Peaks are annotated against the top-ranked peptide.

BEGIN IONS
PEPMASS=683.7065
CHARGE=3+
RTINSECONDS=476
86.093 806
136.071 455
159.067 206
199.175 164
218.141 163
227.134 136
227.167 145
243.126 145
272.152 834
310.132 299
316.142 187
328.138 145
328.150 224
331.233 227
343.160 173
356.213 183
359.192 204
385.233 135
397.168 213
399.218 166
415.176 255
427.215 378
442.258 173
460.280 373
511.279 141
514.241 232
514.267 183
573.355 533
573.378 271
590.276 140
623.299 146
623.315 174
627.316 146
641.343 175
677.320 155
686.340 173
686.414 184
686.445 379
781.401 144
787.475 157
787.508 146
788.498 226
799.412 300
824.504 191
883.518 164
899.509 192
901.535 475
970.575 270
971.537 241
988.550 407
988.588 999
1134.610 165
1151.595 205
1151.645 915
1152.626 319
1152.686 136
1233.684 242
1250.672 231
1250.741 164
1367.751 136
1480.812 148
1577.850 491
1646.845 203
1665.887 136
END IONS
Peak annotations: y(3) (331.233), y(4) (460.280), y(5) (573.355), y(6) (686.445), y(8) (901.535), y(9) (988.550), y(10) (1151.645), y(13) (1480.812), y(14) (1577.850), b(8) (799.412), y(4)-H2O (442.258), y(8)-H2O (883.518), y(9)-H2O (970.575), y(9)-NH3 (971.537), y(10)-NH3 (1134.610), y(11)-NH3 (1233.684), y(15)-H2O (1646.845), b(8)-H2O (781.401), int. PTE (328.150)
Proposed peptides:
#1 SAILSPTEVYSNTLLELAK, probability 98%
Modifications: none
Chemical formula: C92H153N21O31
Explained intensity: 36%
Backbone bonds with an ion: 10 of 18
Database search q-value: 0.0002
Observed mass: 2048.098 Da
Stretches of unproven order: S1-S5, T7-E8, N12-T13, L17-K19

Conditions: Sample details: organism: Helicobacter pylori. For digestion, trypsin was used.